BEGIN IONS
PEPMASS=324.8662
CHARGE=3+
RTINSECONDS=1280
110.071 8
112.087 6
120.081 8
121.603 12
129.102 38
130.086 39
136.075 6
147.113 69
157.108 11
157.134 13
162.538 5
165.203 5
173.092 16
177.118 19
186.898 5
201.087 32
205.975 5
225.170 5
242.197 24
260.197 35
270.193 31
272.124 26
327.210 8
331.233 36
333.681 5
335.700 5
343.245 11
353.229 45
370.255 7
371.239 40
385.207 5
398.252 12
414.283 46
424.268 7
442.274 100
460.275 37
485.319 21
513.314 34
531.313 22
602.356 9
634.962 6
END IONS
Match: RITAAEALK
Match confidence: 0.99
Precursor error: +0.4 ppm
Explained intensity: 86%
Observed mass: 971.577 Da
Residues whose order the peaks leave open: R1-I2
Ions assigned:
147.113,y1 +K
260.197,y2 +L
331.233,y3 +A
460.275,y4 +E
531.313,y5 +A
602.356,y6 +A
270.193,b2 +RI
371.239,b3 +T
442.274,b4 +A
513.314,b5 +A
129.102,y1-H2O
130.086,y1-NH3
353.229,b3-H2O
177.118,b3-H2O^2
424.268,b4-H2O
242.197,a2
343.245,a3
414.283,a4
485.319,a5
173.092,internal-TA
201.087,internal-AE
272.124,internal-AAE
385.207,internal-AEAL
112.087,immonium R-NH3

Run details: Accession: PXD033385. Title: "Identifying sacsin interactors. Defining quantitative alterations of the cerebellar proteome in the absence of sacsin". Organisms in this study: Homo sapiens and Mus musculus. The peptides result from digestion with trypsin. Dissociation method: HCD.